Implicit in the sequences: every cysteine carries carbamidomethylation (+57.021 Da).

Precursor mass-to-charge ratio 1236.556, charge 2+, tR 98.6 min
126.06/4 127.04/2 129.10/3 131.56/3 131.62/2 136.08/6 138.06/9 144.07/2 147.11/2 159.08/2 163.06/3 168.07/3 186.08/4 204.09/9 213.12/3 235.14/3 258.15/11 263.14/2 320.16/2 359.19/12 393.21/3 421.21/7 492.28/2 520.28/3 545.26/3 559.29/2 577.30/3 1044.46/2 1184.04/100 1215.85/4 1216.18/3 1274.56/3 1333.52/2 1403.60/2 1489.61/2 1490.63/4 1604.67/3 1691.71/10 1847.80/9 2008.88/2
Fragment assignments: none made
Rank 1: no confident match
Measured neutral mass: 2471.097 Da

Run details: Source organism: Bombyx mori. The sample: extract: HILIC glycopeptide enrichment, trypsin in-solution digest. Proteolysis: trypsin. MS/MS on Q Exactive HF, fragmentation by HCD.